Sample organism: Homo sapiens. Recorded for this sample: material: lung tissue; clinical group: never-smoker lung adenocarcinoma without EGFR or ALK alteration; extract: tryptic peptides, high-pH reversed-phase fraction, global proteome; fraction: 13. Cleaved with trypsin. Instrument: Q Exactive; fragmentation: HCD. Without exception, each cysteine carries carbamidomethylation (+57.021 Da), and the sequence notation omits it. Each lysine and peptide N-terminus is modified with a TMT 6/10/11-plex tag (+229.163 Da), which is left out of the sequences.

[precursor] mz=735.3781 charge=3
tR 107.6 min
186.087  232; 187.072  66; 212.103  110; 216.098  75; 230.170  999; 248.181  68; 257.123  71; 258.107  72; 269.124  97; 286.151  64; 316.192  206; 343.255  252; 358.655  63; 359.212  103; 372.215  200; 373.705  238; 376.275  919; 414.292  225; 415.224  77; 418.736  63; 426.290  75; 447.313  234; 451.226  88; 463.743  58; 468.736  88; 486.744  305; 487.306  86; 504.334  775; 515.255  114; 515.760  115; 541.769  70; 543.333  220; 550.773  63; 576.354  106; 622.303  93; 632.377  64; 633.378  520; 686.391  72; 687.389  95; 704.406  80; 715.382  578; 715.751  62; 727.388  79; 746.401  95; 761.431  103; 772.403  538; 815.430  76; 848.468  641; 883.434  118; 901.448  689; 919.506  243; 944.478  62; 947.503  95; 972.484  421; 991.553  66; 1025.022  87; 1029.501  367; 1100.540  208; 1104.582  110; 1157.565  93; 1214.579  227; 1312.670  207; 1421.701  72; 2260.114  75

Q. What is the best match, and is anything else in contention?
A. LAEGDGEAGAGGAASQEQK
Certainty: very high

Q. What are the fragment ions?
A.
230.170 → tag ion
376.275 → y1
504.334 → y2
901.448 → b7
848.468 → y5
715.382 → b5
772.403 → b6
633.378 → y3
972.484 → b8
1029.501 → b9
343.255 → b1
919.506 → y6
186.087 → GAG internal
1214.579 → b12
414.292 → b2
543.333 → b3
1100.540 → b10
372.215 → y4-H2O^2
883.434 → b7-H2O
1104.582 → y9
761.431 → y4
687.389 → a5
1157.565 → b11
487.306 → y2-NH3
216.098 → SQ internal
258.107 → QE internal
257.123 → AGAG internal
187.072 → EG internal